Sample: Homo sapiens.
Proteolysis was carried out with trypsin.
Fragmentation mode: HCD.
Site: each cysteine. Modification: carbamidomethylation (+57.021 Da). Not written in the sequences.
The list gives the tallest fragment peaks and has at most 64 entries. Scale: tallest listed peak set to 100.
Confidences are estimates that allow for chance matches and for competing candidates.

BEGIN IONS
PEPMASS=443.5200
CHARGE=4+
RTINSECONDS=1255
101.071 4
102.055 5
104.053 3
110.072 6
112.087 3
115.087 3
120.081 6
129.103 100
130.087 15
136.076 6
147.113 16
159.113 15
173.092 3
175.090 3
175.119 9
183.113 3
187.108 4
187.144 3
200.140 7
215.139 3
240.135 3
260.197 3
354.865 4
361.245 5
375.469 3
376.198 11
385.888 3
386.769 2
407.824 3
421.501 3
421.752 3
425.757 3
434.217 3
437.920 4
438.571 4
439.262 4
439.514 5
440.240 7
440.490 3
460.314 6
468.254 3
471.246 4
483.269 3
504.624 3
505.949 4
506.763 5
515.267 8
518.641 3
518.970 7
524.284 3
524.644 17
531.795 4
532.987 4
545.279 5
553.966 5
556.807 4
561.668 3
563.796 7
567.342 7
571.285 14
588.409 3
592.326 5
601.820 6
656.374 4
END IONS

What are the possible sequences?
AKQEREKELAKVTIK
Reliability: highly likely, 90%

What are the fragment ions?
147.113: y1, 260.197: y2, 361.245: y3, 460.314: y4, 588.409: y5, 386.769: y7^2, 524.644: y13^3, 567.342: y14^3, 425.757: y14^4, 200.140: b2, 556.807: b9^2, 592.326: b10^2, 656.374: b11^2, 437.920: b11^3, 504.624: b13^3, 129.103: y1-H2O, 130.087: y1-NH3, 183.113: b2-NH3, 439.262: precursor-NH3^4, 101.071: imm. Q, 102.055: imm. E, 112.087: imm. R-NH3, 439.514: precursor-NH3^4 iso1